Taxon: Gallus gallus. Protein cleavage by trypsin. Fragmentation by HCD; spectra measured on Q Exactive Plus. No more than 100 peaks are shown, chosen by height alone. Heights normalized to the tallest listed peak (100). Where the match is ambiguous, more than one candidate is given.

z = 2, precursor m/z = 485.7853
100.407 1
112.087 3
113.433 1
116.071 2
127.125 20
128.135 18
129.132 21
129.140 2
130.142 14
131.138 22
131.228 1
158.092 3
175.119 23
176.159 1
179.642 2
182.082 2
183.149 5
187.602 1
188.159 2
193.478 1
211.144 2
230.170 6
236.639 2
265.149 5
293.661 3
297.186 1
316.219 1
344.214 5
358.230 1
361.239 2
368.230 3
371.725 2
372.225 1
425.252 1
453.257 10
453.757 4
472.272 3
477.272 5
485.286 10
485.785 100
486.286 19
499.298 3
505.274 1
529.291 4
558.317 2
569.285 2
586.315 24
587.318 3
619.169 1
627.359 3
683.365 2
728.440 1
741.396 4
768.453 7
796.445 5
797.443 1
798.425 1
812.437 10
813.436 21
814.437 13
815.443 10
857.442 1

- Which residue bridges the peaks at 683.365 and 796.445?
  The observed gap, 113.080, agrees with the residue mass of leucine or isoleucine (L/I), 113.084.

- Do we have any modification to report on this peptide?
  Yes, modified as follows: a TMT 6/10/11-plex tag on the N-terminus.

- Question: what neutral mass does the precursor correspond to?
  Neutral mass = 2 × (m/z − 1.00728) = 969.556 Da.

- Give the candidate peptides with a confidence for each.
  (tmt)-NQGGPIR
How sure: confident, 99%

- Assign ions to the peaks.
    485.785 precursor^2+
  586.315 b4
  175.119 y1
  131.138 reporter ion
  129.132 reporter ion
  127.125 reporter ion
  486.286 precursor^2+ isotope
  128.135 reporter ion
  130.142 reporter ion
  768.453 a6
  230.170 whole tag
  796.445 b6
  477.272 precursor-NH3^2+
  344.214 b1
  183.149 internal PI-CO
  529.291 b3
  627.359 y6
  112.087 Imm-R-NH3
  499.298 y5
  587.318 b4 isotope
  472.272 b2
  158.092 y1-NH3
  368.230 y3-NH3
  683.365 b5
  558.317 a4
  211.144 internal PI
  129.140 reporter ion
  569.285 b4-NH3
  797.443 b6 isotope
  425.252 y4-NH3
  316.219 a1

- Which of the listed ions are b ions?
  b1, b2, b3, b4, b5 and b6.